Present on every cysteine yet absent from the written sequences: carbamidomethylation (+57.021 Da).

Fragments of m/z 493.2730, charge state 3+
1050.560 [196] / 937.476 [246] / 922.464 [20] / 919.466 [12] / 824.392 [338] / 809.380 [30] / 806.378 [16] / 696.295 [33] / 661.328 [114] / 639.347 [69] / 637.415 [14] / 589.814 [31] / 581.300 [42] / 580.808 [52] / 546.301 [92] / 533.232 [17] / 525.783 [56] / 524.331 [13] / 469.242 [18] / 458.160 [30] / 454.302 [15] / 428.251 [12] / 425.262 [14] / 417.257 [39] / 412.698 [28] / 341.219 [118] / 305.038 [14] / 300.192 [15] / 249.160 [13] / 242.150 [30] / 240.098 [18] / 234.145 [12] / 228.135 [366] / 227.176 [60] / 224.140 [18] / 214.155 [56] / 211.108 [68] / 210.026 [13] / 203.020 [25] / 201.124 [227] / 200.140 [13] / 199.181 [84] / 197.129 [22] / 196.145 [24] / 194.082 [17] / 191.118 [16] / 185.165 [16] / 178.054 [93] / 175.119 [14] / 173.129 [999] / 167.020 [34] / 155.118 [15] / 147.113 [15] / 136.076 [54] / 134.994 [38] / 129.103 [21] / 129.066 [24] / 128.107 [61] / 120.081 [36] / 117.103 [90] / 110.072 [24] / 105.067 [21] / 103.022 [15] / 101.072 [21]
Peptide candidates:
* SLVQIIYDENRK	70%
* SIVQIIYDENRK	25%
Observed mass: 1476.797 Da
Peak assignments under the best match: y1 147.11; y3 417.26; y4 546.30; y5 661.33; y6 824.39; y6^2 412.70; y7 937.48; y7^2 469.24; y8 1050.56; y8^2 525.78; y9^2 589.81; y10^2 639.35; b2 201.12; b3 300.19; b4 428.25; y1-18 129.10; y6-18 806.38; y7-18 919.47; y9-18^2 580.81; y9-17^2 581.30; a2 173.13; internal II-28 199.18; internal VQ-28 200.14; internal QI-28 214.16; internal II 227.18; internal VQ 228.14; internal QI 242.15; internal LVQ 341.22; internal LVQI 454.30; immonium Q 101.07; immonium Y 136.08

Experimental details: Taxonomy: Homo sapiens. Conditions of this sample: strain: U2OS; material: cells; method: Q Exactive HF; fraction: F2. Proteins were proteolysed with trypsin. Spectra were acquired by HCD fragmentation.